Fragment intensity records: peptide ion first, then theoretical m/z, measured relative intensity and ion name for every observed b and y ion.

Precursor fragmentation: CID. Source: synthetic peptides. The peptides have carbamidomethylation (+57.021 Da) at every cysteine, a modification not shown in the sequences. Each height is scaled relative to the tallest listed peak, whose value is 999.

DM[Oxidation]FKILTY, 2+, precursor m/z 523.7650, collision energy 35
[182.081,380] <y(1)>
[263.070,450] <b(2)>
[283.129,470] <y(2)>
[382.704,20] <b(6) 2+>
[392.734,40] <y(6) 2+>
[396.213,70] <y(3)>
[410.138,140] <b(3)>
[433.228,270] <b(7) 2+>
[466.252,20] <y(7) 2+>
[509.297,100] <y(4)>
[538.233,50] <b(4)>
[637.392,190] <y(5)>
[651.317,120] <b(5)>
[764.401,599] <b(6)>
[784.460,999] <y(6)>
[865.449,799] <b(7)>

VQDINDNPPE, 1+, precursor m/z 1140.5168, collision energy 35
[342.166,223] <y(3)>
[343.161,24] <b(3)>
[456.209,106] <y(4)>
[570.288,47] <b(5)>
[571.236,12] <y(5)>
[685.315,282] <b(6)>
[798.363,59] <y(7)>
[799.358,999] <b(7)>
[896.411,388] <b(8)>
[913.390,82] <y(8)>
[993.464,59] <b(9)>

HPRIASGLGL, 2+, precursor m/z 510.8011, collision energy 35
[189.123,110] <y(2)>
[235.119,120] <b(2)>
[302.207,30] <y(3)>
[331.690,20] <b(6) 2+>
[359.229,50] <y(4)>
[360.201,130] <b(7) 2+>
[391.220,20] <b(3)>
[393.745,50] <y(8) 2+>
[416.743,490] <b(8) 2+>
[442.272,350] <y(9) 2+>
[445.254,999] <b(9) 2+>
[575.341,110] <b(5)>
[630.382,30] <y(7)>
[662.373,40] <b(6)>
[719.395,150] <b(7)>
[786.483,150] <y(8)>
[832.479,220] <b(8)>
[883.536,619] <y(9)>
[889.500,110] <b(9)>

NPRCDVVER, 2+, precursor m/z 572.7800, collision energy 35
[175.119,130] <y(1)>
[212.103,20] <b(2)>
[251.653,20] <y(4) 2+>
[304.162,50] <y(2)>
[368.204,110] <b(3)>
[371.669,10] <b(6) 2+>
[403.230,100] <y(3)>
[421.203,30] <b(7) 2+>
[467.232,370] <y(7) 2+>
[485.724,50] <b(8) 2+>
[502.298,999] <y(4)>
[515.759,230] <y(8) 2+>
[528.235,110] <b(4)>
[617.325,90] <y(5)>
[643.262,849] <b(5)>
[742.330,130] <b(6)>
[777.356,240] <y(6)>
[841.398,210] <b(7)>
[970.441,509] <b(8)>

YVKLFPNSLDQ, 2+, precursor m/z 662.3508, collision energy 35
[262.103,437] <y(2)>
[375.187,125] <y(3)>
[462.219,250] <y(4)>
[589.316,312] <b(10) 2+>
[820.384,187] <y(7)>
[862.482,375] <b(7)>
[949.514,250] <b(8)>
[1062.598,999] <b(9)>
[1177.625,749] <b(10)>

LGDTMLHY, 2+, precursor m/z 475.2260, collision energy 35
[171.113,320] <b(2)>
[182.081,460] <y(1)>
[282.136,10] <y(4) 2+>
[286.140,210] <b(3)>
[319.140,170] <y(2)>
[332.660,10] <y(5) 2+>
[384.689,370] <b(7) 2+>
[387.187,180] <b(4)>
[390.173,30] <y(6) 2+>
[418.684,490] <y(7) 2+>
[432.224,290] <y(3)>
[518.228,150] <b(5)>
[563.265,250] <y(4)>
[631.312,50] <b(6)>
[664.312,290] <y(5)>
[768.371,569] <b(7)>
[779.339,999] <y(6)>
[836.361,589] <y(7)>

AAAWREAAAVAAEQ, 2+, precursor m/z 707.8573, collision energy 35
[276.119,60] <y(2)>
[347.156,60] <y(3)>
[400.198,30] <b(4)>
[418.193,390] <y(4)>
[499.264,40] <b(10) 2+>
[517.262,130] <y(5)>
[534.783,40] <b(11) 2+>
[556.299,30] <b(5)>
[570.301,100] <b(12) 2+>
[588.299,90] <y(6)>
[601.302,20] <y(11) 2+>
[634.823,180] <b(13) 2+>
[636.820,20] <y(12) 2+>
[659.336,60] <y(7)>
[672.339,20] <y(13) 2+>
[685.342,70] <b(6)>
[756.379,70] <b(7)>
[827.416,120] <b(8)>
[859.416,20] <y(9)>
[898.453,190] <b(9)>
[997.521,999] <b(10)>
[1015.517,20] <y(10)>
[1068.558,220] <b(11)>
[1139.596,160] <b(12)>
[1268.638,150] <b(13)>

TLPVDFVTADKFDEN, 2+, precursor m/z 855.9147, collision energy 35
[312.192,30] <b(3)>
[411.260,20] <b(4)>
[524.199,20] <y(4)>
[526.287,10] <b(5)>
[652.294,40] <y(5)>
[673.356,30] <b(6)>
[700.322,20] <y(12) 2+>
[725.367,40] <b(13) 2+>
[748.849,999] <y(13) 2+>
[767.321,80] <y(6)>
[772.424,50] <b(7)>
[789.888,150] <b(14) 2+>
[805.391,10] <y(14) 2+>
[838.358,170] <y(7)>
[939.405,150] <y(8)>
[944.509,20] <b(9)>
[1038.474,50] <y(9)>
[1059.536,20] <b(10)>
[1185.542,40] <y(10)>
[1187.631,30] <b(11)>
[1300.569,40] <y(11)>
[1334.699,30] <b(12)>
[1449.726,40] <b(13)>
[1496.690,40] <y(13)>

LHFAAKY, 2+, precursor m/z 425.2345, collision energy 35
[182.081,999] <y(1)>
[226.629,20] <y(4) 2+>
[235.132,20] <b(4) 2+>
[251.150,420] <b(2)>
[270.650,20] <b(5) 2+>
[300.163,20] <y(5) 2+>
[310.176,160] <y(2)>
[334.698,290] <b(6) 2+>
[368.692,250] <y(6) 2+>
[381.213,70] <y(3)>
[398.219,350] <b(3)>
[452.250,220] <y(4)>
[469.256,30] <b(4)>
[540.293,150] <b(5)>
[599.319,490] <y(5)>
[668.388,549] <b(6)>
[736.378,40] <y(6)>

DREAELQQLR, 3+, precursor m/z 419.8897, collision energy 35
[175.119,250] <y(1)>
[201.093,30] <b(3) 2+>
[208.634,60] <y(3) 2+>
[236.611,10] <b(4) 2+>
[272.664,280] <y(4) 2+>
[288.203,310] <y(2)>
[301.132,200] <b(5) 2+>
[329.206,490] <y(5) 2+>
[357.674,999] <b(6) 2+>
[393.727,40] <y(6) 2+>
[401.178,120] <b(3)>
[421.704,20] <b(7) 2+>
[429.246,10] <y(7) 2+>
[472.215,190] <b(4)>
[485.733,240] <b(8) 2+>
[542.275,120] <b(9) 2+>
[544.320,959] <y(4)>
[601.258,959] <b(5)>
[657.404,120] <y(5)>
[714.342,260] <b(6)>
[842.400,40] <b(7)>

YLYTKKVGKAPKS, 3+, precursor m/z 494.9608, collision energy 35
[277.155,150] <b(2)>
[331.198,50] <y(3)>
[335.184,20] <b(5) 2+>
[343.713,40] <y(7) 2+>
[399.231,30] <b(6) 2+>
[402.235,50] <y(4)>
[407.761,50] <y(8) 2+>
[440.218,30] <b(3)>
[448.766,50] <b(7) 2+>
[471.808,80] <y(9) 2+>
[477.276,290] <b(8) 2+>
[522.332,180] <y(10) 2+>
[530.330,10] <y(5)>
[541.266,50] <b(4)>
[576.842,100] <b(10) 2+>
[587.351,70] <y(6)>
[603.864,999] <y(11) 2+>
[625.369,20] <b(11) 2+>
[660.406,120] <y(12) 2+>
[669.361,20] <b(5)>
[686.420,50] <y(7)>
[689.416,190] <b(12) 2+>
[797.456,30] <b(6)>
[814.515,30] <y(8)>

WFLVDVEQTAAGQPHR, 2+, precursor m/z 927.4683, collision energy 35
[312.178,30] <y(2)>
[334.155,220] <b(2)>
[409.231,999] <y(3)>
[419.220,20] <y(8) 2+>
[447.239,220] <b(3)>
[483.249,20] <y(9) 2+>
[537.289,190] <y(4)>
[546.307,100] <b(4)>
[547.771,40] <y(10) 2+>
[594.311,839] <y(5)>
[597.305,70] <y(11) 2+>
[654.818,110] <y(12) 2+>
[661.334,220] <b(5)>
[665.348,739] <y(6)>
[704.352,190] <y(13) 2+>
[736.385,490] <y(7)>
[760.403,360] <b(6)>
[834.429,130] <y(15) 2+>
[837.433,579] <y(8)>
[840.412,100] <b(15) 2+>
[889.445,140] <b(7)>
[965.491,579] <y(9)>
[1017.504,130] <b(8)>
[1094.534,869] <y(10)>
[1118.552,110] <b(9)>
[1189.589,180] <b(10)>
[1193.602,500] <y(11)>
[1260.626,250] <b(11)>
[1308.629,849] <y(12)>
[1317.647,110] <b(12)>
[1407.698,230] <y(13)>
[1445.706,559] <b(13)>
[1520.782,100] <y(14)>
[1542.759,20] <b(14)>
[1679.818,240] <b(15)>